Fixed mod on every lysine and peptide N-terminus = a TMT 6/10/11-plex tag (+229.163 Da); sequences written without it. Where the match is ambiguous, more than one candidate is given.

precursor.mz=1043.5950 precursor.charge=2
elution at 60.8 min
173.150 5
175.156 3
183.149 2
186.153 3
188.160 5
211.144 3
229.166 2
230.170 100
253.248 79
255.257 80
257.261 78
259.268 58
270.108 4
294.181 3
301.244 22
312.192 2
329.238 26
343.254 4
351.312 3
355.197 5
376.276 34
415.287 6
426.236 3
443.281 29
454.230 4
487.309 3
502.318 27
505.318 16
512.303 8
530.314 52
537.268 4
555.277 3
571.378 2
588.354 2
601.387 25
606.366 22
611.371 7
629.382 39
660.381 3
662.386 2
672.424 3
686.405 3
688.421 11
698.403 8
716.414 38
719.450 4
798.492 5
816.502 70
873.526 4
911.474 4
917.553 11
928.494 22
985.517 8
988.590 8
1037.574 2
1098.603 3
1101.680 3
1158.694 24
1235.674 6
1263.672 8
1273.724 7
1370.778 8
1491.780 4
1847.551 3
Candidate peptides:
  VNSVSPN[Deamidated]GLATPLTEK: 99%
Modifications: deamidation on N7
Chemical formula: C86[13C]8H158N20[15N]2O30
Error: +1.5 ppm
Bond coverage: 15 of 15
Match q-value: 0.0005
Precursor neutral mass: 2085.175 Da
Order taken from the database: none
Fragment ions:
intact tag	230.170
y5	816.502
b3	530.314
b4	629.382
b5	716.414
y1	376.276
b2	443.281
a3	502.318
b1	329.238
a4	601.387
y9	1158.694
y3	606.366
b7	928.494
a1	301.244
y2	505.318
y6	917.553
a5	688.421
y11	1370.778
b3-H2O	512.303
b5-H2O	698.403
y7	988.590
b8	985.517
y10	1273.724
b4-H2O	611.371
a2	415.287
y5-H2O	798.492
int. PN[Deamidated]G	270.108
b7-NH3	911.474
int. PN[Deamidated]GLA	454.230
y4	719.450
y2-H2O	487.309
int. TPL-H2O	294.181
int. PN[Deamidated]GLAT	555.277
y8	1101.680
b9	1098.603
int. PL	211.144
int. PL-CO	183.149
y3-H2O	588.354
int. TPL	312.192

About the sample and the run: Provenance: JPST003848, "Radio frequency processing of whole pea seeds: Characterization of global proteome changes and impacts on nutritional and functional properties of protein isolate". The sample was prepared from Lathyrus oleraceus subsp. oleraceus. Sample conditions: material: seed protein isolate. The peptides result from digestion with trypsin. Acquisition instrument: Q Exactive.